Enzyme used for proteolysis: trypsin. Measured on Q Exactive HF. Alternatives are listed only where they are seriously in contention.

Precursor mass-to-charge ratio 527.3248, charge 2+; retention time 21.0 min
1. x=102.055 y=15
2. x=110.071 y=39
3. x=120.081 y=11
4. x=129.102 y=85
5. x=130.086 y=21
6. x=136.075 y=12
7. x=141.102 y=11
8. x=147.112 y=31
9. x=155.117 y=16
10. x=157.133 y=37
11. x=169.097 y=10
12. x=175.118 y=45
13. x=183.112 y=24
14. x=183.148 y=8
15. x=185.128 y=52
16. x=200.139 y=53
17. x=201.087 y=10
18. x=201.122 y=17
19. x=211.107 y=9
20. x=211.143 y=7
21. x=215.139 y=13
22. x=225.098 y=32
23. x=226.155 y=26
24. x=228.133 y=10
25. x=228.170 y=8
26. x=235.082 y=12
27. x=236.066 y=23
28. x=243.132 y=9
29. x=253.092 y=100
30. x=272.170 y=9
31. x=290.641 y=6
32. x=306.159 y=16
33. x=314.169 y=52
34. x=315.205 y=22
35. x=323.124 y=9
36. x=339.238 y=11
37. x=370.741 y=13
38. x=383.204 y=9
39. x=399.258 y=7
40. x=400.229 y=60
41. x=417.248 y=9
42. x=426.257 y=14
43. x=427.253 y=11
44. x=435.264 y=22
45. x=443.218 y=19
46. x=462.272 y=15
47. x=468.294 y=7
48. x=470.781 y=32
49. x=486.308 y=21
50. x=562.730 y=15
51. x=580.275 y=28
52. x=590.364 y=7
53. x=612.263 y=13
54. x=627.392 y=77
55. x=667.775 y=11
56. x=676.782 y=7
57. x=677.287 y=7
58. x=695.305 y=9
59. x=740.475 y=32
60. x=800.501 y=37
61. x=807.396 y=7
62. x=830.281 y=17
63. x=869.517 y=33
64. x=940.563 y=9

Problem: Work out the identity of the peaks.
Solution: y1 +R = 175.118, y3 +PQ = 400.229, y5 +VK = 627.392, y6 +I = 740.475, y6^2+ = 370.741, y7 +E = 869.517, y7^2+ = 435.264, y8 +A = 940.563, y8^2+ = 470.781, b2 +LA = 185.128, b3 +E = 314.169, b4 +I = 427.253, y3-NH3 = 383.204, y7-H2O^2+ = 426.257, y8-NH3^2+ = 462.272, a2 = 157.133, a4 = 399.258, imm(E) = 102.055

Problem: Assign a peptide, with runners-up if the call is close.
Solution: LAEIVKPQR (very high)

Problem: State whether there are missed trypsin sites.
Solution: The peptide contains none.

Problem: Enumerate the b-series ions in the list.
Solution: b2, b3 and b4.

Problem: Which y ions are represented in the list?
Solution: y1, y3, y5, y6, y7 and y8.